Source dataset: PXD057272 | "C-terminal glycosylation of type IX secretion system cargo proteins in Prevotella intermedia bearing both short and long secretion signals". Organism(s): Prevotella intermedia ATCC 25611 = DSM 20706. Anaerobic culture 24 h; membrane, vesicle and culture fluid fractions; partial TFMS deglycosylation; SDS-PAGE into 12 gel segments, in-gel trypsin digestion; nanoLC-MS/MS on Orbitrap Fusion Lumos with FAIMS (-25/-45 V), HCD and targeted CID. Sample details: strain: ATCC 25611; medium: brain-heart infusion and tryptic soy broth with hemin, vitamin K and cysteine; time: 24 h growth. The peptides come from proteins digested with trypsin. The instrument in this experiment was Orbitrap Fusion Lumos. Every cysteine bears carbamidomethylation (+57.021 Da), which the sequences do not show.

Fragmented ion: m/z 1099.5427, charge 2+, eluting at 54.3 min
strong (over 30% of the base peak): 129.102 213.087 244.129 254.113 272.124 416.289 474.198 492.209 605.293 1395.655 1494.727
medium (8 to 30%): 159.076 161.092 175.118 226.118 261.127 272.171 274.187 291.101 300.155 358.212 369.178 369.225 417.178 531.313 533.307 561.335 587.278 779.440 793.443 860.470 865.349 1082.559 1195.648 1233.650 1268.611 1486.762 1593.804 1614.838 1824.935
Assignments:
- y4, 416.29
- y5, 531.31
- y7, 793.44
- y13, 1395.66
- y14, 1494.73
- y15, 1593.80
- b2, 272.12
- b4, 492.21
- b5, 605.29
- y1-H2O, 129.10
- b2-H2O, 254.11
- b3-H2O, 417.18
- b4-H2O, 474.20
- b5-H2O, 587.28
- a2, 244.13
First choice: (ac)-TQYGIVVGAACQDYVDGVIK
P(correct): 35%
Measured neutral mass: 2197.071 Da